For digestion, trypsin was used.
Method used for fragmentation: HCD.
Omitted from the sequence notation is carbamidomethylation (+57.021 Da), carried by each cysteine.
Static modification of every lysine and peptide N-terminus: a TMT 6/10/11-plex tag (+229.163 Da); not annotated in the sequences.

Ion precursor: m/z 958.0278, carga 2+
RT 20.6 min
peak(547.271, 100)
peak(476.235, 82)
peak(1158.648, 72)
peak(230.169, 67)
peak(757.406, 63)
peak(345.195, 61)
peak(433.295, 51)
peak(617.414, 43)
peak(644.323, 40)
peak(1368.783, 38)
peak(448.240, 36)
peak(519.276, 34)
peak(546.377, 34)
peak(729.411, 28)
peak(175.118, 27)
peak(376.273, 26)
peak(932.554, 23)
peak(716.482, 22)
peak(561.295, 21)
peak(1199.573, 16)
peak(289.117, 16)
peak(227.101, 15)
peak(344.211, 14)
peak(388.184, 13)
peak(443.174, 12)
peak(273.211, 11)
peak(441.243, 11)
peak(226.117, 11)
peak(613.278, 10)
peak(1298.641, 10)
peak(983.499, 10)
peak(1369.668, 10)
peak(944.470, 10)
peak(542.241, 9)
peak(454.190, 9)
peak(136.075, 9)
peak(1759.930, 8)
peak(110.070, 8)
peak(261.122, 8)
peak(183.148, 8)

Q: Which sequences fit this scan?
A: DMAPLPESEVALGK, 0.99

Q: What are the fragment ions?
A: y1+ (376.273), y2+ (433.295), y3+ (546.377), y4+ (617.414), y5+ (716.482), y7+ (932.554), y9+ (1158.648), y11+ (1368.783), b1+ (345.195), b2+ (476.235), b3+ (547.271), b4+ (644.323), b5+ (757.406), b7+ (983.499), b9+ (1199.573), b10+ (1298.641), b11+ (1369.668), a2+ (448.240), a3+ (519.276), a5+ (729.411), int. PE (227.101), int. PESE (443.174), int. PESEV (542.241), int. PESEVA (613.278), cleaved tag (230.169)

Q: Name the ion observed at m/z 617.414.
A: Peak at m/z 617.414, assigned y4+: the last 4 residues (ALGK), charge 1+.

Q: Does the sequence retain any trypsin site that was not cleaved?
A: None.

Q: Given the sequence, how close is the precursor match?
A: -6.7 ppm, based on a calculated m/z of 958.0342.